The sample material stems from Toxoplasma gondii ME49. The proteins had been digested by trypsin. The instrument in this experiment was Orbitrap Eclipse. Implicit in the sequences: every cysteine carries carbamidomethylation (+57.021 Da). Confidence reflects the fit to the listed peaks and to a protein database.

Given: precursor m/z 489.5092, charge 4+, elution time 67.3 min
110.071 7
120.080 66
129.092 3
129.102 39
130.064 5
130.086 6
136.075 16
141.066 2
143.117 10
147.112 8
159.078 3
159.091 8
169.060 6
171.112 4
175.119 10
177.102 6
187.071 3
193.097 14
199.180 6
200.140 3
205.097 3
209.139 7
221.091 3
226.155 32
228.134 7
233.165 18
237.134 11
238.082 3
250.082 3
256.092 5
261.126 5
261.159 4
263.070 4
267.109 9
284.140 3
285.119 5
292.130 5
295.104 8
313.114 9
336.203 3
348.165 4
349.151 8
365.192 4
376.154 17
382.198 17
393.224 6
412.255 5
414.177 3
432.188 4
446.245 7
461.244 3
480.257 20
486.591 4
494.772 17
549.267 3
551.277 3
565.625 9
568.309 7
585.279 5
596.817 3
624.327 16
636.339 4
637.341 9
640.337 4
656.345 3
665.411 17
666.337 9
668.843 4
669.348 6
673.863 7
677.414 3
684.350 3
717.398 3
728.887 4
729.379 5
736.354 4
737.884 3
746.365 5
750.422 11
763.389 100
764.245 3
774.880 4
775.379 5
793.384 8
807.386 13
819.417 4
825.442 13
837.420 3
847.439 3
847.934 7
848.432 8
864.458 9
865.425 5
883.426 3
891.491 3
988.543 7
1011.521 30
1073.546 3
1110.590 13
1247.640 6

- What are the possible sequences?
  LFGYQVHVWCPRPPAK 0.99

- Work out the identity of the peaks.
  m/z 147.112: y1
m/z 412.255: y4
m/z 665.411: y6
m/z 825.442: y7
m/z 1011.521: y8
m/z 1110.590: y9
m/z 1247.640: y10
m/z 624.327: y10++
m/z 673.863: y11++
m/z 737.884: y12++
m/z 819.417: y13++
m/z 847.934: y14++
m/z 565.625: y14+++
m/z 261.159: b2
m/z 129.102: y1-H2O
m/z 130.086: y1-NH3
m/z 200.140: y2-H2O
m/z 729.379: y12-NH3++
m/z 763.389: b12-H2O++
m/z 233.165: a2
m/z 177.102: int(FG-CO)
m/z 193.097: int(GY-CO)
m/z 205.097: int(FG)
m/z 209.139: int(VH-CO)
m/z 221.091: int(GY)
m/z 228.134: int(QV)
m/z 237.134: int(VH)
m/z 292.130: int(YQ)
m/z 336.203: int(VHV)
m/z 349.151: int(GYQ)
m/z 365.192: int(QVH)
m/z 110.071: imm H
m/z 120.080: imm F
m/z 136.075: imm Y
m/z 159.091: imm W
m/z 848.432: y14++ 13C
Likely interfering peptide: EGSGFPKPWSAFR (3+, m/z 489.25): y1 175.119, b2 187.071, y3 393.224, y4 480.257, y5 666.337, y8 988.543